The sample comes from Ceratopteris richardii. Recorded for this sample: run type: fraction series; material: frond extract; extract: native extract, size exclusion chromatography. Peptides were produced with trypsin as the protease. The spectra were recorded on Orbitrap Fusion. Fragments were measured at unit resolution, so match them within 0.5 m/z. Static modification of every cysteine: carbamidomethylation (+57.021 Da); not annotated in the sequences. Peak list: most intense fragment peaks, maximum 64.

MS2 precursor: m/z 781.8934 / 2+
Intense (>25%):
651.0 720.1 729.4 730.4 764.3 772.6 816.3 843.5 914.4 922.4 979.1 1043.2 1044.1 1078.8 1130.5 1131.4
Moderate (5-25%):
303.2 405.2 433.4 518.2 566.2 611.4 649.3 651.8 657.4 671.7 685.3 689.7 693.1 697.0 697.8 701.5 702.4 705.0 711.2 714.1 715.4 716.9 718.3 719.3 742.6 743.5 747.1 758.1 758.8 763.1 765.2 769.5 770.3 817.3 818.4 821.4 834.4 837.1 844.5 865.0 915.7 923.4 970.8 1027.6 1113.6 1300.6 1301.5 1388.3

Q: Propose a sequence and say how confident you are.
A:
1. YVGLSEANPDTIQR (prob. 99%)

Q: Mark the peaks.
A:
303.2 y2
729.4 y6
843.5 y7
914.4 y8
1130.5 y10
1300.6 y12
651.0 y12(2+)
649.3 b6
834.4 b8
702.4 b7-H2O
816.3 b8-H2O
405.2 a4
772.6 parent-H2O(2+)
730.4 y6+i
844.5 y7+i
1131.4 y10+i
1301.5 y12+i

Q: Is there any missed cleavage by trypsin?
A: None.